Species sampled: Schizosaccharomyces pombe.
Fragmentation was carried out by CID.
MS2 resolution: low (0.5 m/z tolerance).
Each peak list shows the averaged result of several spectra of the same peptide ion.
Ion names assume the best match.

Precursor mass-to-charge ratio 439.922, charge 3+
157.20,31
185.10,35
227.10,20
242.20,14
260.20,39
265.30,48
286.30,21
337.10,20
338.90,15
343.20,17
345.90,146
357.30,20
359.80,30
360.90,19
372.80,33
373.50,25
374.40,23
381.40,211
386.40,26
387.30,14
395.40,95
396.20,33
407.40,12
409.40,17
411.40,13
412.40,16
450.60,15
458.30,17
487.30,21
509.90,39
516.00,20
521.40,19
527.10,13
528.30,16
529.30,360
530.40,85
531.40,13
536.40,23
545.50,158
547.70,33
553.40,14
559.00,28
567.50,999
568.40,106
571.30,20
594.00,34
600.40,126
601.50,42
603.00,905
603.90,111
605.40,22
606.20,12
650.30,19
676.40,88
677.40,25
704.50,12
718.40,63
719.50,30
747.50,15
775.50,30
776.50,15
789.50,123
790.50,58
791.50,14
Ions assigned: 260.20 [y2 +LK], 529.30 [y5 +VGL], 600.40 [y6 +A], 509.90 [y9^2 +RDF], 567.50 [y10^2 +D], 603.00 [y11^2 +A], 185.10 [b2 +LA], 571.30 [b5 +DRD], 718.40 [b6 +F], 359.80 [b6^2], 789.50 [b7 +A], 395.40 [b7^2], 157.20 [a2], 530.40 [y5+i], 601.50 [y6+i], 719.50 [b6+i], 790.50 [b7+i]
Top hit: LADRDFAVGLLK
Confidence in the match: 99%
Other possibilities: -
Mods: none
Formula: C60H100N16O17
Bond coverage: 7 of 11
Protein match: Probable phosphoribomutase (SPCC1840.05c, O74478)
Species: Schizosaccharomyces pombe
Residues whose order the peaks leave open: R4-D5, V8-L10, L11-K12